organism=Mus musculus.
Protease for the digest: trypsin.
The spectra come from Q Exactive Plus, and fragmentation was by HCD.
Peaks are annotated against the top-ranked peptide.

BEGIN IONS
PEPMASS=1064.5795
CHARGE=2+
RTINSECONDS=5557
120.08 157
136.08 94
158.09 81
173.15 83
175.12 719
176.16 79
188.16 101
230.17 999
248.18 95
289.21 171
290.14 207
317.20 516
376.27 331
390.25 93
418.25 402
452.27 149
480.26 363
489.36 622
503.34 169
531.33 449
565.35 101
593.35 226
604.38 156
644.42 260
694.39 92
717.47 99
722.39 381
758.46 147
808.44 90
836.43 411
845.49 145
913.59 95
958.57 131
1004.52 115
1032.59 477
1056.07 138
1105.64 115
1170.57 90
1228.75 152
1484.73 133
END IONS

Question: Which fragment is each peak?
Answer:
mz,ion
175.12,y1+ +R
290.14,y2+ +D
1170.57,y9+
1484.73,y12+ +NSL
317.20,b1+ +[TMT6plex]-S
418.25,b2+ +T
531.33,b3+ +L
644.42,b4+ +I
758.46,b5+ +N
845.49,b6+ +S
958.57,b7+ +L
1105.64,b8+ +F
158.09,y1-NH3+
289.21,a1+
390.25,a2+
503.34,a3+
1056.07,precursor-NH3++
120.08,imm(F)
136.08,imm(Y)
230.17,cleaved tag

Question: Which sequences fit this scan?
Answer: [TMT6plex]-STLINSLFLTNLYEDR
Confidence in the match: 99%

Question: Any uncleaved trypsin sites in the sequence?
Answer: No site was missed.

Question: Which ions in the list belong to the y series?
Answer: y1, y2, y9 and y12.